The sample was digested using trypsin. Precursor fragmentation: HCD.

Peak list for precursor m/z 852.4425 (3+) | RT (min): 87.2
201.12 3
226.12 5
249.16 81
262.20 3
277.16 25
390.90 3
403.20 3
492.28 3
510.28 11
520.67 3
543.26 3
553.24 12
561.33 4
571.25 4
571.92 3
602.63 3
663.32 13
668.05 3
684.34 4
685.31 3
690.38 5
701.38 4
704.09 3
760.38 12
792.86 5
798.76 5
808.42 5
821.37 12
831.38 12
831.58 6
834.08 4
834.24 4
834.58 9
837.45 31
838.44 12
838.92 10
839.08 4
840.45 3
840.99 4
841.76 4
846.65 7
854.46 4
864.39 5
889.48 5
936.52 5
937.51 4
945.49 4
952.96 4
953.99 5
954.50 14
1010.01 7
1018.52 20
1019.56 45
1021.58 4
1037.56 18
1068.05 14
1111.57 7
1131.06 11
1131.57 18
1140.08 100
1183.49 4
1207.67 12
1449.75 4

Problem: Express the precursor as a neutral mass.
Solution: 2554.306 Da; that is (m/z − 1.00728) times 3.

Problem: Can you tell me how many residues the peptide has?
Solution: A total of 23 residues.

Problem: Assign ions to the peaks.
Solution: 1140.08 -> y21^2, 249.16 -> a2, 1019.56 -> y9-H2O, 837.45 -> y7, 277.16 -> b2, 1018.52 -> y18^2, 1131.57 -> y21-NH3^2, 1037.56 -> y9, 1068.05 -> y19^2, 1207.67 -> y11, 760.38 -> y21^3, 1131.06 -> y21-H2O^2, 510.28 -> y9-H2O^2, 1111.57 -> y20^2, 1010.01 -> y18-NH3^2, 953.99 -> y17^2, 889.48 -> y16^2, 690.38 -> y6, 936.52 -> y8, 561.33 -> y5, 945.49 -> y17-NH3^2, 201.12 -> internal-TV, 403.20 -> b4-H2O

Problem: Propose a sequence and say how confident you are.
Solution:
#1 YIGSVEEAEKNQGLTVFETGQKK [secure, 99%]